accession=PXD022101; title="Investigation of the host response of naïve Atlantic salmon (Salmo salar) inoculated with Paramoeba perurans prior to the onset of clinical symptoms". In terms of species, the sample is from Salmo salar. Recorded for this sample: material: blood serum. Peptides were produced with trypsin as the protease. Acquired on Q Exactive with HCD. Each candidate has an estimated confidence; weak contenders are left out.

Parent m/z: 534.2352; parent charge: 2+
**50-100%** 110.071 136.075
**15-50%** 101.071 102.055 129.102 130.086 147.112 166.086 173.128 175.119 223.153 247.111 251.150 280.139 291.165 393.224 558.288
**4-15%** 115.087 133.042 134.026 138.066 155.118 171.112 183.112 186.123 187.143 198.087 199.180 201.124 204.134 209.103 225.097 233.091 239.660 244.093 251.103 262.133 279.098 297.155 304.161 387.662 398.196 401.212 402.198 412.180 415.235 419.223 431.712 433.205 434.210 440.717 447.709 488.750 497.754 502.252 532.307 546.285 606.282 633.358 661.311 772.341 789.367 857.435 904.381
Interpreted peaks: 175.12 -> y1, 304.16 -> y2, 433.21 -> y3, 546.29 -> y4, 661.31 -> y5, 789.37 -> y6, 279.10 -> b2, 772.34 -> y6-NH3, 251.10 -> a2, 101.07 -> immonium Q, 102.06 -> immonium E, 136.08 -> immonium Y
Leading candidate: YDQDLEER - 0.99
Mods: none
Elemental formula: C44H66N12O19
Calculated mass: 1066.4567 Da
Bonds covered: 6 of 7
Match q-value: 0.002
Neutral mass: 1066.456 Da